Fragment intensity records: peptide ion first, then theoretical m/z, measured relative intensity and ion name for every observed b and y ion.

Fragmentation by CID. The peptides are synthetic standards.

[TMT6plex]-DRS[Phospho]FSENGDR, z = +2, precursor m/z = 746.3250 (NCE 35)
290.146 40 y2+
295.630 30 y5++
339.146 50 y6++
345.197 679 b1+
347.167 70 y3+
412.680 40 y7++
451.702 80 b5++
461.210 500 y4+
496.179 20 y8++
501.298 260 b2+
516.223 140 b6++
573.245 70 b7++
574.230 300 y9++
590.253 220 y5+
601.756 150 b8++
659.269 330 b9++
668.297 559 b3+
677.285 350 y6+
815.365 60 b4+
824.353 110 y7+
902.397 40 b5+
991.352 190 y8+
1031.440 310 b6+
1145.483 100 b7+
1147.453 529 y9+
1202.504 150 b8+
1317.531 999 b9+

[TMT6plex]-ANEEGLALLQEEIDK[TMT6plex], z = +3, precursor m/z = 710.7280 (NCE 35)
301.207 39 b1+
302.697 13 y3++
367.218 13 y4++
376.276 697 y1+
415.250 26 b2+
431.740 26 y5++
491.303 999 y2+
495.769 92 y6++
544.293 53 b3+
552.311 171 y7++
604.387 434 y3+
608.853 118 y8++
644.372 118 y9++
673.335 197 b4+
700.914 145 y10++
729.424 53 y11++
730.357 39 b5+
733.429 368 y4+
843.441 197 b6+
858.467 66 y13++
862.472 237 y5+
914.478 302 b7+
915.488 145 y14++
990.531 158 y6+
1027.562 329 b8+
1103.615 26 y7+
1140.646 342 b9+
1268.705 118 b10+
1397.747 13 b11+

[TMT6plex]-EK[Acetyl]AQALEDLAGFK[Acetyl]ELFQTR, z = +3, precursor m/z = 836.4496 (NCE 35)
276.167 440 y2+
404.225 350 y3+
551.294 180 y4+
578.806 330 b8++
600.355 400 b3+
619.830 539 y10++
635.348 999 b9++
664.378 230 y5+
670.867 340 b10++
699.377 619 b11++
728.414 260 b4+
772.912 320 b12++
793.420 390 y6+
799.451 150 b5+
857.964 490 b13++
922.486 509 b14++
963.526 190 y7+
979.028 420 b15++
1110.594 160 y8+
1167.616 529 y9+
1269.689 80 b9+
1340.726 849 b10+
1397.747 180 b11+

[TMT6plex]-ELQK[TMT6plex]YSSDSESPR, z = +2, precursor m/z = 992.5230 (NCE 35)
359.213 280 b1+
472.297 50 b2+
488.246 20 y4+
575.278 999 y5+
600.355 70 b3+
604.358 20 b6++
647.874 10 b7++
690.305 40 y6+
692.849 40 y10++
705.387 240 b8++
748.904 50 b9++
756.878 30 y11++
777.337 50 y7+
813.425 500 b10++
856.941 120 b11++
864.369 110 y8+
905.467 90 b12++
957.613 160 b4+
1027.433 160 y9+
1120.677 100 b5+
1207.709 50 b6+
1294.741 40 b7+
1384.691 80 y10+
1409.768 889 b8+
1496.800 40 b9+
1512.749 30 y11+
1625.842 200 b10+
1712.874 40 b11+
1809.927 70 b12+

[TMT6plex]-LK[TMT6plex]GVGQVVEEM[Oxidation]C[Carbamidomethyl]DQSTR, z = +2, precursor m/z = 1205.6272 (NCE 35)
491.257 999 y4+
700.512 444 b2+
757.534 222 b3+
766.315 222 y6+
855.875 111 y15++
856.602 444 b4+
913.350 333 y7+
960.502 444 b13++
1034.504 555 y16++
1041.682 444 b6+
1042.393 444 y8+
1068.047 111 b15++
1140.750 444 b7+
1171.435 333 y9+
1239.819 444 b8+
1270.504 222 y10+
1368.861 333 b9+
1369.572 555 y11+
1497.631 666 y12+
1554.652 333 y13+
1653.721 111 y14+
1710.742 333 y15+
1919.997 777 b13+

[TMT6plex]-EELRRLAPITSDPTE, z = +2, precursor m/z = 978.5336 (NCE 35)
748.443 20 b11++
757.441 40 b4+
805.957 999 b12++
905.007 10 b14++
913.542 20 b5+

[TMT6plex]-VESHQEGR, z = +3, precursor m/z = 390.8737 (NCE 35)
175.119 40 y1+
232.140 240 y2+
245.124 30 y4++
313.654 270 y5++
329.239 60 b1+
341.690 410 b4++
357.170 999 y6++
361.183 350 y3+
405.719 240 b5++
458.281 909 b2+
470.240 250 b6++
489.242 809 y4+
498.751 90 b7++
545.313 300 b3+
626.300 20 y5+
682.372 150 b4+

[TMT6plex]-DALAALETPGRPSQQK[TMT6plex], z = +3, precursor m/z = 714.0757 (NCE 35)
345.197 120 b1+
376.276 90 y1+
408.742 20 y5++
416.234 120 b2+
486.793 10 y6++
504.334 30 y2+
529.318 160 b3+
563.830 120 y8++
600.355 180 b4+
614.354 999 y9++
632.393 30 y3+
662.875 260 b11++
671.393 230 b5+
678.875 110 y10++
735.417 120 y11++
754.917 10 b13++
770.936 160 y12++
784.477 160 b6+
806.454 260 y13++
816.478 260 y5+
818.946 30 b14++
862.996 140 y14++
882.976 30 b15++
898.515 260 y15++
913.519 390 b7+
972.579 20 y6+
1014.567 110 b8+
1126.653 40 y8+
1227.701 20 y9+

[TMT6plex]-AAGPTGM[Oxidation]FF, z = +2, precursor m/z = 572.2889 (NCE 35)
166.086 16 y1+
301.207 82 b1+
313.155 573 y2+
372.244 164 b2+
429.266 98 b3+
460.190 82 y3+
517.212 360 y4+
526.319 33 b4+
627.366 229 b5+
684.388 82 b6+
715.312 66 y6+
772.333 131 y7+
831.423 999 b7+
843.371 82 y8+
978.492 115 b8+

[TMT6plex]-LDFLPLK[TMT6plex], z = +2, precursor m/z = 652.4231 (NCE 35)
343.254 120 b1+
376.276 220 y1+
458.281 759 b2+
489.360 30 y2+
586.413 999 y3+
605.350 320 b3+
699.497 200 y4+
718.434 659 b4+
815.486 20 b5+
846.565 519 y5+
928.570 80 b6+
961.592 210 y6+

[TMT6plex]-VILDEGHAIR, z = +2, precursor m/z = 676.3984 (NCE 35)
288.203 20 y2+
329.239 260 b1+
359.240 50 y3+
442.323 150 b2+
496.299 30 y4+
497.282 170 b7++
532.801 230 b8++
553.320 460 y5+
555.407 110 b3+
589.343 140 b9++
670.434 999 b4+
682.363 460 y6+
797.390 140 y7+
799.476 250 b5+
856.498 90 b6+
910.474 200 y8+
993.557 90 b7+
1023.558 400 y9+
1064.594 80 b8+
1177.678 160 b9+

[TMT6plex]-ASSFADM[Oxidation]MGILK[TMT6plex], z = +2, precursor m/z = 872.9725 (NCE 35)
301.207 60 b1+
376.276 320 y1+
388.239 70 b2+
475.271 80 b3+
489.360 300 y2+
602.444 60 y3+
622.340 120 b4+
659.465 200 y4+
693.377 150 b5+
790.506 130 y5+
808.404 999 b6+
937.541 370 y6+
955.439 70 b7+
1052.568 70 y7+
1086.480 70 b8+
1123.605 70 y8+
1143.501 50 b9+
1256.585 130 b10+
1270.674 40 y9+
1357.706 30 y10+
1369.669 140 b11+
1444.738 60 y11+

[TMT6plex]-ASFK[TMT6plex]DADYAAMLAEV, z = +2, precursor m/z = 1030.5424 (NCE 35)
597.332 207 b7++
678.864 57 b8++
714.382 207 b9++
749.901 641 b10++
815.421 999 b11++
867.428 38 y8+
871.963 867 b12++
907.482 471 b13++
972.003 999 b14++
982.455 283 y9+
1007.593 151 b5+
1193.657 94 b7+
1427.757 38 b9+
1498.794 57 b10+

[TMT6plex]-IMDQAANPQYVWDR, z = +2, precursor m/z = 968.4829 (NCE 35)
343.254 132 b1+
474.295 151 b2+
476.225 94 y3+
482.238 19 y7++
539.259 19 y8++
575.294 75 y4+
589.322 999 b3+
674.326 57 y11++
717.380 245 b4+
738.357 302 y5+
788.417 283 b5+
859.455 320 b6+
866.416 94 y6+
973.497 283 b7+
1070.550 57 b8+
1077.511 245 y8+
1148.548 245 y9+
1198.609 132 b9+
1219.585 207 y10+
1347.644 698 y11+
1361.672 94 b10+
1460.740 94 b11+
1462.671 151 y12+
1593.711 189 y13+
1646.820 19 b12+
1761.847 226 b13+